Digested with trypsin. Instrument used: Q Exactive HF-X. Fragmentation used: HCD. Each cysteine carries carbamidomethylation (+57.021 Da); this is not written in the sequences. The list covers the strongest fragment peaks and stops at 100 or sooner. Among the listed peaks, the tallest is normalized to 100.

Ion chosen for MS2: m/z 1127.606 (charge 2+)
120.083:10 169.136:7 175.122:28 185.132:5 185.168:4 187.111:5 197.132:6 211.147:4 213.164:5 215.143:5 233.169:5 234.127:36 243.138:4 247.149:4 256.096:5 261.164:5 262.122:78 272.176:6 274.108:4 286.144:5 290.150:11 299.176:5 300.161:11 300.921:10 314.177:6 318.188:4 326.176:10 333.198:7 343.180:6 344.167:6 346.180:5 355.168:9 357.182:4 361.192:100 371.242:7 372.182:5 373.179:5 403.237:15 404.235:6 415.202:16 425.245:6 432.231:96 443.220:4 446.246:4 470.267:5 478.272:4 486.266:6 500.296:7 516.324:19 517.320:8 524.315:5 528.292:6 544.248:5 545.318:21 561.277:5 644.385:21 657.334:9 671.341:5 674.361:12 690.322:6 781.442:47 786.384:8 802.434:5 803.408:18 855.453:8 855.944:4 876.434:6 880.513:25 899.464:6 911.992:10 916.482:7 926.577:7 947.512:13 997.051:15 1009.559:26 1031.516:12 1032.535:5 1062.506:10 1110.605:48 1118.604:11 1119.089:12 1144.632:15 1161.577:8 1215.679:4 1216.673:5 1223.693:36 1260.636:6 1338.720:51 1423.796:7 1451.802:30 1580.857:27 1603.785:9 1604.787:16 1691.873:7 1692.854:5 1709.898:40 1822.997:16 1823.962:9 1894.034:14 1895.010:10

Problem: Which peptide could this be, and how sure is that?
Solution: NFVAIEELDLTEVHQLLDR, confident

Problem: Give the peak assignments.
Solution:
m/z 120.083: imm F
m/z 175.122: y1
m/z 185.132: internal AI
m/z 197.132: internal LT-H2O
m/z 215.143: internal LT
m/z 234.127: a2
m/z 243.138: internal IE
m/z 247.149: internal FV
m/z 262.122: b2
m/z 290.150: y2
m/z 314.177: internal AIE
m/z 318.188: internal FVA
m/z 333.198: a3
m/z 343.180: b3-H2O
m/z 344.167: b3-NH3
m/z 361.192: b3
m/z 372.182: internal IEE
m/z 403.237: y3
m/z 404.235: a4
m/z 415.202: b4-NH3
m/z 432.231: b4
m/z 443.220: internal AIEE
m/z 470.267: internal QLLD
m/z 516.324: y4
m/z 517.320: a5
m/z 528.292: b5-NH3
m/z 545.318: b5
m/z 644.385: y5
m/z 657.334: b6-NH3
m/z 674.361: b6
m/z 781.442: y6
m/z 786.384: b7-NH3
m/z 803.408: b7
m/z 855.453: y14^2
m/z 880.513: y7
m/z 899.464: b8-NH3
m/z 911.992: y15^2
m/z 916.482: b8
m/z 947.512: y16^2
m/z 997.051: y17^2
m/z 1009.559: y8
m/z 1031.516: b9
m/z 1110.605: y9
m/z 1118.604: precursor-H2O^2
m/z 1119.089: precursor-NH3^2
m/z 1223.693: y10
m/z 1338.720: y11
m/z 1451.802: y12
m/z 1580.857: y13
m/z 1691.873: y14-H2O
m/z 1692.854: y14-NH3
m/z 1709.898: y14
m/z 1822.997: y15
m/z 1894.034: y16

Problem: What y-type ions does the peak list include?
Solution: y1, y2, y3, y4, y5, y6, y7, y8, y9, y10, y11, y12, y13, y14, y15, y16 and y17.

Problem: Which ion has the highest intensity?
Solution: m/z 361.192: b3, the first 3 residues (NFV), charge 1+.

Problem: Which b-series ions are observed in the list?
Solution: b2, b3, b4, b5, b6, b7, b8 and b9.

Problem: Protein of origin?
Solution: Aspartate carbamoyltransferase (pyrB, A0A1D2LD53, Brochothrix thermosphacta), residues 3 to 21.